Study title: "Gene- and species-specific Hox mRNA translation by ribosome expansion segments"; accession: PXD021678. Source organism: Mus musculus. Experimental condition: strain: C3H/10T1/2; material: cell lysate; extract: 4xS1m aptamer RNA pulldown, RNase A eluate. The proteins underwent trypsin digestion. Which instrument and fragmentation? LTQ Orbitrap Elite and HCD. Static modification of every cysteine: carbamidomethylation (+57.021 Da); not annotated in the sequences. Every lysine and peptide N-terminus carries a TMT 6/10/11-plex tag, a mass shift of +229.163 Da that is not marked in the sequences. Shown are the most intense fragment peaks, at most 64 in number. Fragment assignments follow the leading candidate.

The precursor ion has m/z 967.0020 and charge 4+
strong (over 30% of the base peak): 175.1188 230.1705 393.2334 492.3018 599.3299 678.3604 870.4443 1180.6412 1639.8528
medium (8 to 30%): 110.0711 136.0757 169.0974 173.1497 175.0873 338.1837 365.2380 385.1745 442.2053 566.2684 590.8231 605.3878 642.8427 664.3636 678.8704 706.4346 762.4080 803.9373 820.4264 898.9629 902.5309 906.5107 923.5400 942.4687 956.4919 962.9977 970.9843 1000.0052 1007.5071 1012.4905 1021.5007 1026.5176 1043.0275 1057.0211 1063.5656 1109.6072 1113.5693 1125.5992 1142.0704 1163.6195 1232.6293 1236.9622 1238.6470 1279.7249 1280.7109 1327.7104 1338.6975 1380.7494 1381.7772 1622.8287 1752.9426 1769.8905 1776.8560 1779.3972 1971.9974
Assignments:
136.0757 → Imm-Y
169.0974 → AP internal
175.1188 → y1
230.1705 → whole tag
338.1837 → y2
365.2380 → a1
385.1745 → PATD internal
393.2334 → b1
492.3018 → b2
566.2684 → y4
590.8231 → y7(2+)
599.3299 → b8(2+)
605.3878 → b3
642.8427 → b9(2+)
678.3604 → b10(2+)
706.4346 → b4
762.4080 → b12(2+)
803.9373 → b13-H2O(2+)
820.4264 → y11(2+)
870.4443 → b14(2+)
898.9629 → b15(2+)
902.5309 → b6-NH3
906.5107 → y5-NH3
923.5400 → y5
942.4687 → b16(2+)
970.9843 → b17(2+)
1012.4905 → b18-H2O(2+)
1021.5007 → b18(2+)
1026.5176 → y16-NH3(2+)
1057.0211 → b19(2+)
1063.5656 → y17(2+)
1109.6072 → y6
1113.5693 → b20(2+)
1142.0704 → b21(2+)
1163.6195 → y7-NH3
1180.6412 → y7
1279.7249 → y8
1338.6975 → b10-NH3
1380.7494 → y9
1622.8287 → y11-NH3
1639.8528 → y11
1752.9426 → y12
Proposed sequence: YVLTGRYDSAPATDGSGTALGW(+15.99)TVAWKNNYR
Confidence: 0.90
Monoisotopic mass: 3863.9637 Da | Mass error: +3.9 ppm | Matched intensity: 74% | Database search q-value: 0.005 | Source protein: Streptavidin (P22629) | Observed mass: 3863.979 Da